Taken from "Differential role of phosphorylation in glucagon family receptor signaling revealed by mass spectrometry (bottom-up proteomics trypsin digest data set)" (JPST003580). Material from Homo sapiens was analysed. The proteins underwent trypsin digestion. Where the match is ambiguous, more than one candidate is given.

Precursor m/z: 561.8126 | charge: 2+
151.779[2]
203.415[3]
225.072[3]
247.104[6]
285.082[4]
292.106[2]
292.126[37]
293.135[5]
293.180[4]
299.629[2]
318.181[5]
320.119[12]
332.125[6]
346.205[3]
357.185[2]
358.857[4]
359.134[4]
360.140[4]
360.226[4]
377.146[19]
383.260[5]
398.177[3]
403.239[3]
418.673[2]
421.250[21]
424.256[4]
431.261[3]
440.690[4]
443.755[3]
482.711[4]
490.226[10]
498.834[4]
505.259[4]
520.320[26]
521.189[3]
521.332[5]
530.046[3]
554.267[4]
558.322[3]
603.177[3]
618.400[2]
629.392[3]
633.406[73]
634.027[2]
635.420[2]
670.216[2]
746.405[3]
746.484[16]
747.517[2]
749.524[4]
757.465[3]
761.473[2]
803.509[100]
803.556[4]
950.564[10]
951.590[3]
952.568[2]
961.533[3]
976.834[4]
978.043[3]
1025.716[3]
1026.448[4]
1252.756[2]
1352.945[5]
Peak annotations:
m/z 292.126: a_2
m/z 318.181: internal FGL
m/z 320.119: b_2
m/z 359.134: b_3-H2O
m/z 360.226: internal LVF
m/z 377.146: b_3
m/z 383.260: internal GLLV
m/z 403.239: y_3-H2O
m/z 421.250: y_3
m/z 431.261: internal FGLL
m/z 490.226: b_4
m/z 520.320: y_4
m/z 633.406: y_5
m/z 746.484: y_6
m/z 803.509: y_7
m/z 950.564: y_8
Assignment: (cam)-DFGLLVFVR, probability 0.80 / D(cam)FGLLVFVR, probability 0.10
From protein: DNA-dependent protein kinase catalytic subunit (PRKDC, P78527) | Precursor neutral mass: 1121.611 Da